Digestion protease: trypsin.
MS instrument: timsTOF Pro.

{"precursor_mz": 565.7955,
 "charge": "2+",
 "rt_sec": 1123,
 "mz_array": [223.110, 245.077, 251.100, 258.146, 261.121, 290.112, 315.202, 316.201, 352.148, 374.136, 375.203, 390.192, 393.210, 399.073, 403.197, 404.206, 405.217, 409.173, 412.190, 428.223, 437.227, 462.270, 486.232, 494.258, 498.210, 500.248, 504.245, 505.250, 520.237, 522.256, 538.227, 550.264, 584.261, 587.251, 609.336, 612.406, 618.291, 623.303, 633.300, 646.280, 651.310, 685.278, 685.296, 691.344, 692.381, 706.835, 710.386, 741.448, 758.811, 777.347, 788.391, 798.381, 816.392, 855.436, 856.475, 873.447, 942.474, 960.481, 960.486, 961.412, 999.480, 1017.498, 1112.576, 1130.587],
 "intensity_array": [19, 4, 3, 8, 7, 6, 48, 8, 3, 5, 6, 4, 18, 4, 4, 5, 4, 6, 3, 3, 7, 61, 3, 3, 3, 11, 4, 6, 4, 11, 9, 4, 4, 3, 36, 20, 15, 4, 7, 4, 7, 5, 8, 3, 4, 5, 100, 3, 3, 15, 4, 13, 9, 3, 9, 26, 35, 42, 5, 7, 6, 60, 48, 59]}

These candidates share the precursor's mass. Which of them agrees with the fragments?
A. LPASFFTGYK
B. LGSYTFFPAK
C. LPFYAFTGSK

Choice B (LGSYTFFPAK).

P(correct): 99%
Marked peaks:
251.100,int. SY
258.146,b3
315.202,y3
352.148,int. SYT
403.197,b4-H2O
409.173,int. GSYT
428.223,y7-H2O²⁺
437.227,y7²⁺
462.270,y4
494.258,a5
500.248,y9-H2O²⁺
504.245,b5-H2O
522.256,b5
609.336,y5
651.310,b6-H2O
692.381,y6-H2O
710.386,y6
788.391,a7
798.381,b7-H2O
816.392,b7
855.436,y7-H2O
873.447,y7
942.474,y8-H2O
960.481,y8
1017.498,y9
1130.587,parent